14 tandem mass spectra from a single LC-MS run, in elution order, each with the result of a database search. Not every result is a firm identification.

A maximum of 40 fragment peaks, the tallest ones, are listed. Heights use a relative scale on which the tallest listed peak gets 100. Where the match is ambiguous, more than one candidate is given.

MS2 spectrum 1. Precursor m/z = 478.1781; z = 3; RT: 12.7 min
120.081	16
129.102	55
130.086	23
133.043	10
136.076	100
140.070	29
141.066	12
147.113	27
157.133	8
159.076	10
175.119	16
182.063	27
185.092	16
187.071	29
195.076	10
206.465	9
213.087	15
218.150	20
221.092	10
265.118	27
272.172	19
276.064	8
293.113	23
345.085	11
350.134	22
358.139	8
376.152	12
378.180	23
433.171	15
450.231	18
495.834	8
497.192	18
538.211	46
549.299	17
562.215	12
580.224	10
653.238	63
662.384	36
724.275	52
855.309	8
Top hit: ET(-18.01)YGEM(+15.99)ADC(+57.02)C(+57.02)AK [55%]; alternatively E(-18.01)TYGEM(+15.99)ADC(+57.02)C(+57.02)AK [35%]; alternatively something unlisted [10%]
Protein's organism: Homo sapiens; Observed mass: 1431.512 Da
Assigned peaks for the leading candidate: 129.10 y1-H2O, 130.09 y1-NH3, 133.04 Imm-C(cam), 136.08 Imm-Y, 147.11 y1, 159.08 internal-GE-CO, 185.09 a2, 187.07 internal-GE, 195.08 b2-H2O, 213.09 b2, 218.15 y2, 221.09 internal-YG, 276.06 internal-DC(+57.02), 350.13 internal-YGE, 358.14 b3-H2O, 376.15 b3, 378.18 y3, 433.17 b4, 538.21 y4, 562.22 b5, 653.24 y5, 724.28 y6

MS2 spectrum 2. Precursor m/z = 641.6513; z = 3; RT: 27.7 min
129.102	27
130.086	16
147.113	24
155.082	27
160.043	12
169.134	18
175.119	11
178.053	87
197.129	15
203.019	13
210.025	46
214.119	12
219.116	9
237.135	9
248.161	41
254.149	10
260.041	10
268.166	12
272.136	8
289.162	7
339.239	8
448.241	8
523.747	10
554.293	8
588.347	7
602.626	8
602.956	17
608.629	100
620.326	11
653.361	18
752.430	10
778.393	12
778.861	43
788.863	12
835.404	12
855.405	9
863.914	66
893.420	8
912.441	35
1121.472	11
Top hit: VPGISQAVQQDSATAAETK + a sodium ion in place of a proton (+21.982 Da) (site open) [90%]
Protein's organism: Homo sapiens; Observed mass: 1921.932 Da
Assigned peaks: 129.10 y1-H2O, 130.09 y1-NH3, 147.11 y1, 155.08 internal-PG, 169.13 a2, 197.13 b2, 248.16 y2, 254.15 b3, 268.17 internal-PGI, 448.24 y4, 554.29 internal-PGISQA, 608.63 y18^3, 620.33 y6, 653.36 b7, 752.43 b8, 778.39 y8, 778.86 y15^2, 835.40 y16^2, 855.41 y17-NH3^2, 863.91 y17^2, 912.44 y18^2

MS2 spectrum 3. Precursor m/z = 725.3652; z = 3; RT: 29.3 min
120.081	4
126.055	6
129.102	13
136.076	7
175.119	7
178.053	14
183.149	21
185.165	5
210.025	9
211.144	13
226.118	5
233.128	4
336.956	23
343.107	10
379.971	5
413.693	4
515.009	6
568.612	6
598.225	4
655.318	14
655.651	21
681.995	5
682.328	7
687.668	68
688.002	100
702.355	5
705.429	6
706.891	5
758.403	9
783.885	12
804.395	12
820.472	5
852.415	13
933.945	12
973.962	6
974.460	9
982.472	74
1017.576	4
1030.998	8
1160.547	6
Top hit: IPPYHYIHVLDQNSNVSR and a sodium ion in place of a proton (+21.982 Da), position not fixed by the fragments [40%]; alternatively something unlisted [60%]
Observed mass: 2173.074 Da
Assigned peaks: 136.08 Imm-Y, 175.12 y1, 183.15 a2, 211.14 b2, 655.32 y16^3, 655.65 y16^3 13C, 687.67 y17^3, 688.00 y17^3 13C, 702.36 y12^2, 783.89 y13^2, 804.40 y7, 852.42 y14^2, 933.95 y15^2, 973.96 y16-NH3^2, 974.46 y16-NH3^2 13C, 982.47 y16^2, 1031.00 y17^2

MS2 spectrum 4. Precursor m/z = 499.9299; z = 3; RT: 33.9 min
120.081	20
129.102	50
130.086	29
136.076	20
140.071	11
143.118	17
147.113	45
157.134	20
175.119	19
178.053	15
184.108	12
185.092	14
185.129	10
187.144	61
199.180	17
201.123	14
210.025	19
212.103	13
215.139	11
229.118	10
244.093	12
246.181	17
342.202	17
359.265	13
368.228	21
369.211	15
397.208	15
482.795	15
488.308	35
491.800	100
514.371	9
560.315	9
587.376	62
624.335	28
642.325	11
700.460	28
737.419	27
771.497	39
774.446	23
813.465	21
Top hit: TIDQLLADESLKK with an aluminium ion in place of three protons (+23.958 Da) (unlocalised) [25%]; alternatively something unlisted [75%]
Observed mass: 1496.768 Da
Assigned peaks: 129.10 y1-H2O, 130.09 y1-NH3, 147.11 y1, 187.14 a2, 215.14 b2, 642.33 y11^2, 737.42 b7-H2O

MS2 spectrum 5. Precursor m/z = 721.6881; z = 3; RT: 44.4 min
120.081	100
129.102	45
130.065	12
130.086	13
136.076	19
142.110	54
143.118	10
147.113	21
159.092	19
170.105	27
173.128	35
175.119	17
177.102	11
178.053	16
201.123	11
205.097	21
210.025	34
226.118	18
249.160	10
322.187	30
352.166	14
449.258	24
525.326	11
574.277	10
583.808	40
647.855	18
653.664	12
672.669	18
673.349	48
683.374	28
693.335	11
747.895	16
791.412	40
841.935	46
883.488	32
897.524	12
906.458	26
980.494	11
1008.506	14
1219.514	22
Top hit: FGFETSEAKGPDGMALPRPR [90%]
Matched intensity: 47%; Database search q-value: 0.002; Protein's organism: Homo sapiens; Observed mass: 2162.042 Da; Order not shown by the fragments: G10-D12, G13-L16, P17-P19
Assigned peaks: 120.08 Imm-F, 175.12 y1, 177.10 a2, 205.10 b2, 352.17 b3, 449.26 y8^2, 525.33 y4, 583.81 y11^2, 647.86 y12^2, 653.66 y18^3, 672.67 y19^3, 683.37 y13^2, 747.90 y14^2, 791.41 y15^2, 841.94 y16^2, 906.46 y17^2, 1008.51 y19^2

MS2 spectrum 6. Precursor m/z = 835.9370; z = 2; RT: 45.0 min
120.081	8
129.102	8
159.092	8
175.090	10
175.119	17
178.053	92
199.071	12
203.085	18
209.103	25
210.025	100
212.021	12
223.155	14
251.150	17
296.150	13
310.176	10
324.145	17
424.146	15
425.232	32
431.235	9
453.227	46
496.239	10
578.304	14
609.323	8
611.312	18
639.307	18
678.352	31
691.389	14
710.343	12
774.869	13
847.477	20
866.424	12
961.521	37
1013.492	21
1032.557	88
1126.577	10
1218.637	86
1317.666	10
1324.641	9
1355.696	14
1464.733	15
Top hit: AMLHWANGVLFQQR [99%]
Matched intensity: 59%; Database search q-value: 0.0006; Protein's organism: Homo sapiens; Observed mass: 1669.859 Da; Order not shown by the fragments: A1-M2, G8-V9
Assigned peaks: 120.08 Imm-F, 159.09 Imm-W, 175.09 a2, 175.12 y1, 203.09 b2, 223.16 internal-LH-CO, 251.15 internal-LH, 296.15 internal-HW-CO, 324.15 internal-HW, 425.23 a4, 431.24 y3, 453.23 b4, 578.30 y4, 611.31 a5, 639.31 b5, 678.35 y11^2, 691.39 y5, 710.34 b6, 847.48 y7, 961.52 y8, 1032.56 y9, 1218.64 y10, 1355.70 y11

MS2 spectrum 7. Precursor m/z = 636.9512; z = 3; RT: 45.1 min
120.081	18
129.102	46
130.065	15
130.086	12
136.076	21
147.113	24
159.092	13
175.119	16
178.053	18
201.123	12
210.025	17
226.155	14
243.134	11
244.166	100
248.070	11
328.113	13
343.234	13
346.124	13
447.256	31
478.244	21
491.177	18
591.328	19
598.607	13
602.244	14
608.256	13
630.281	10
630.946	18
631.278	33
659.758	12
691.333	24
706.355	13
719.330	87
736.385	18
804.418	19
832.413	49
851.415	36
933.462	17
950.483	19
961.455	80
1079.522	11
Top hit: DKTLQESSFEDIMATR with a calcium ion in place of two protons (+37.947 Da); the site is not settled [40%]; alternatively something unlisted [60%]
Observed mass: 1907.832 Da
Assigned peaks: 120.08 Imm-F, 175.12 y1, 478.24 y4, 591.33 y5, 598.61 y15^3, 602.24 b10^2, 630.95 precursor-H2O^3, 631.28 precursor-NH3^3, 659.76 b11^2, 706.36 y6

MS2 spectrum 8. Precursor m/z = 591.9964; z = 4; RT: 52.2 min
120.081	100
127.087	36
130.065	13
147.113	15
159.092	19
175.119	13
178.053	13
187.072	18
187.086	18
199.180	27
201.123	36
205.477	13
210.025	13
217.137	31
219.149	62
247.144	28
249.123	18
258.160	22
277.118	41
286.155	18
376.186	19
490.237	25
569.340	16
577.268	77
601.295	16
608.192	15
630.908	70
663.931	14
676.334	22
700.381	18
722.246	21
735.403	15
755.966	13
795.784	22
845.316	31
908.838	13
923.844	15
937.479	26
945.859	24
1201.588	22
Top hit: VFEVPEMSPVTC(+57.02)C(+57.02)DVSSNNR, carrying a calcium ion in place of two protons (+37.947 Da) at an undetermined site [40%]; alternatively something unlisted [60%]
Observed mass: 2363.956 Da
Assigned peaks: 120.08 Imm-F, 175.12 y1, 219.15 a2, 247.14 b2, 376.19 b3, 490.24 y4, 577.27 y5, 676.33 y6, 945.86 y16^2

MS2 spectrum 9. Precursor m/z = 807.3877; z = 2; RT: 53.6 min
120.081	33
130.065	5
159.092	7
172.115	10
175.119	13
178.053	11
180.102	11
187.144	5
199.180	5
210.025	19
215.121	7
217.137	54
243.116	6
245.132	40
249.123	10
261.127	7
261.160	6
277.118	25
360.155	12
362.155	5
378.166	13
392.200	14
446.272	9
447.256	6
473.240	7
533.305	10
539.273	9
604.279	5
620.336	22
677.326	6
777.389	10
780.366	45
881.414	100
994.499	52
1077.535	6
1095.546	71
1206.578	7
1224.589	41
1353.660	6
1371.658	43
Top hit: no reliable match
Observed mass: 1612.761 Da

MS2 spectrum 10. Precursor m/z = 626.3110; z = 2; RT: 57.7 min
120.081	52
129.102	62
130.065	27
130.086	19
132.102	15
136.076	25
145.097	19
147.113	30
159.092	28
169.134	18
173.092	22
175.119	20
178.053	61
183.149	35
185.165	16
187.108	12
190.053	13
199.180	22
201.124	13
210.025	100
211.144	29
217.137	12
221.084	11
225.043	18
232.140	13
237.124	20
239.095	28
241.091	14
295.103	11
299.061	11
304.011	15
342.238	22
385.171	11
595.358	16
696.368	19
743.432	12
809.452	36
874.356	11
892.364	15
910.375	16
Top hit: TATESFASDPIL [60%]; alternatively something unlisted [40%]
Observed mass: 1250.607 Da
Assigned peaks: 120.08 Imm-F, 132.10 y1, 145.10 a2, 173.09 b2, 342.24 y3, 385.17 b4-H2O, 892.36 b9-H2O, 910.38 b9

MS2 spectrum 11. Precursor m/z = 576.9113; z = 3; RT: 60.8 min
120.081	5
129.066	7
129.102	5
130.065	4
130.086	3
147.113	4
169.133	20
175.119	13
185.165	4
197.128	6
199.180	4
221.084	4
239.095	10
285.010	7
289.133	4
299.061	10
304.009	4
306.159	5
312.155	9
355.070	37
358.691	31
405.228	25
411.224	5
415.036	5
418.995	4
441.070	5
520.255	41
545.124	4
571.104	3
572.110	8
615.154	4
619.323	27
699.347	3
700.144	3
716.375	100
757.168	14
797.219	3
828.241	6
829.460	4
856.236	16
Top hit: GAEEMETVIPVDVMR with an iron(III) ion in place of three protons (+52.911 Da); the site is not settled [90%]
Protein's organism: Homo sapiens; Observed mass: 1727.712 Da
Assigned peaks: 129.07 b2, 169.13 internal-PV-CO, 175.12 y1, 197.13 internal-PV, 289.13 y2-NH3, 306.16 y2, 312.16 internal-PVD, 358.69 y6^2, 405.23 y3, 411.22 internal-PVDV, 520.26 y4, 571.10 b5, 619.32 y5, 699.35 y6-NH3, 700.14 b6, 716.38 y6, 829.46 y7

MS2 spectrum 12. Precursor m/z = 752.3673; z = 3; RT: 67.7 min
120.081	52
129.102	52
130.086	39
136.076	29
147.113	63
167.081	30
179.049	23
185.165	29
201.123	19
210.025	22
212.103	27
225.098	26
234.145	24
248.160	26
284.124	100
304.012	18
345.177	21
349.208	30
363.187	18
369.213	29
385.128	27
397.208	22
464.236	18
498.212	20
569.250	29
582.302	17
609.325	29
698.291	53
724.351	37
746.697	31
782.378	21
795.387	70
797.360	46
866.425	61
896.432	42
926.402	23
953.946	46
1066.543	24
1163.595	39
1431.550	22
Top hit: ASAFALQEQPVVNAVIDDTTK, carrying a calcium ion in place of two protons (+37.947 Da) at an undetermined site [40%]; alternatively something unlisted [60%]
Observed mass: 2254.080 Da
Assigned peaks: 120.08 Imm-F, 129.10 y1-H2O, 130.09 y1-NH3, 147.11 y1, 212.10 b3-H2O, 248.16 y2, 349.21 y3, 464.24 y4, 746.70 precursor-NH3^3

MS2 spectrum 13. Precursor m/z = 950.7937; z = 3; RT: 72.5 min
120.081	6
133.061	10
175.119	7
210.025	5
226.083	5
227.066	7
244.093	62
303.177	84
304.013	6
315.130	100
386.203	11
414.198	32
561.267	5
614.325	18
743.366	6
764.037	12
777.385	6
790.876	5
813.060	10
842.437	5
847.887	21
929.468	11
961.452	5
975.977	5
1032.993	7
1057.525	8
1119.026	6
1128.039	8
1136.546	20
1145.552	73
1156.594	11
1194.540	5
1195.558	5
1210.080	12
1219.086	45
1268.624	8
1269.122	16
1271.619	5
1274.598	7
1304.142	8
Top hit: DQAVFPQNGLVVSSVDVQSVEPVDQR + a calcium ion in place of two protons (+37.947 Da) (site open) [90%]
Protein's organism: Homo sapiens; Observed mass: 2849.359 Da
Assigned peaks: 120.08 Imm-F, 175.12 y1, 226.08 b2-H2O, 227.07 b2-NH3, 244.09 b2, 303.18 y2, 315.13 b3, 386.20 a4, 414.20 b4, 561.27 b5, 614.33 y5, 743.37 y6, 842.44 y7, 929.47 y8, 975.98 y18^2, 1032.99 y19^2, 1057.53 y9, 1136.55 y21-H2O^2, 1145.55 y21^2, 1156.59 y10, 1210.08 y22-H2O^2, 1219.09 y22^2, 1268.62 y23^2, 1269.12 y23^2 13C, 1304.14 y24^2

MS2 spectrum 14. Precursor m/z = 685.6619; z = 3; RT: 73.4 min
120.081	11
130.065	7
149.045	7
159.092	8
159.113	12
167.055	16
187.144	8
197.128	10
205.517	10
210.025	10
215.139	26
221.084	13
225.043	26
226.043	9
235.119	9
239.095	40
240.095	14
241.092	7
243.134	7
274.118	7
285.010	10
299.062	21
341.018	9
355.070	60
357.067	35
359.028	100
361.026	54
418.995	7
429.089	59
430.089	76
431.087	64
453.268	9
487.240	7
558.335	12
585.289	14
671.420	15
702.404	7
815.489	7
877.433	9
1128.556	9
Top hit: DWPELQDDIPHILAQAR with a potassium ion in place of a proton (+37.956 Da) (unlocalised) [40%]; alternatively something unlisted [60%]
Observed mass: 2053.964 Da
Assigned peaks: 159.09 Imm-W, 274.12 a2, 453.27 y8^2, 558.34 y5, 585.29 y15^3, 671.42 y6, 877.43 y15^2

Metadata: The specimen is from Homo sapiens. Single oocytes lysed in RapiGest, reduced with DTT, alkylated with iodoacetamide, digested with trypsin, desalted on StageTips; label-free LC-MS/MS on a Q Exactive HF. Conditions of this sample: material: oocyte (single cell); time: germinal vesicle stage; treatment: none (immature). Peptides were produced with trypsin as the protease. The instrument in this experiment was Q Exactive HF; ions were fragmented by HCD.